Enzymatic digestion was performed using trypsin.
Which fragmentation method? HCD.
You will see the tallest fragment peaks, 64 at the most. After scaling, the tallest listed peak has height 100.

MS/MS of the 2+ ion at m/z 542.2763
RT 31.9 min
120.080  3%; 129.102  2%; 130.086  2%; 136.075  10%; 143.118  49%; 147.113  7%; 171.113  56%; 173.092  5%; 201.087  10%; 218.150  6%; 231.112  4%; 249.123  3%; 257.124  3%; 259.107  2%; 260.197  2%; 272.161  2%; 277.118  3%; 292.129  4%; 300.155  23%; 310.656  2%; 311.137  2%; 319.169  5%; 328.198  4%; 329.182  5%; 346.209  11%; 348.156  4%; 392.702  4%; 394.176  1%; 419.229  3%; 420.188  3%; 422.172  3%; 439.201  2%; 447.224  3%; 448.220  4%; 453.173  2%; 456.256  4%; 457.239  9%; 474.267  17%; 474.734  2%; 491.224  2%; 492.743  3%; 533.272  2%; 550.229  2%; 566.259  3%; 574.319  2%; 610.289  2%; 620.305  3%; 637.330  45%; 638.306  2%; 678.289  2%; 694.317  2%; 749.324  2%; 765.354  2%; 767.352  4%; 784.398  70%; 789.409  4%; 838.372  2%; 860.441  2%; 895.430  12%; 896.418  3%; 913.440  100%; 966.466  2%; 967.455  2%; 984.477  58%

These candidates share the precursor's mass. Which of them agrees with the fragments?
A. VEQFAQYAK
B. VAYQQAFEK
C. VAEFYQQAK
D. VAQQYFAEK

VAEFYQQAK (C).

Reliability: 0.99
Explained peaks:
immonium F 120.08
y1-18 129.10
y1-17 130.09
immonium Y 136.08
a2 143.12
y1 147.11
b2 171.11
internal AE-28 173.09
internal AE 201.09
y2 218.15
internal EF-28 249.12
internal QQ 257.12
internal EF-18 259.11
a3 272.16
internal EF 277.12
internal YQ 292.13
b3 300.16
y5-17(2+) 310.66
internal FY 311.14
y5(2+) 319.17
y3-18 328.20
y3-17 329.18
y3 346.21
internal AEF 348.16
y6(2+) 392.70
a4 419.23
internal YQQ 420.19
internal FYQ 439.20
b4 447.22
y7-18(2+) 448.22
y4-18 456.26
y4-17 457.24
y4 474.27
internal YQQA 491.22
y8(2+) 492.74
precursor-18(2+) 533.27
b5 610.29
y5-17 620.31
y5 637.33
y6 784.40
y7-18 895.43
y7-17 896.42
y7 913.44
y8-18 966.47
y8-17 967.46
y8 984.48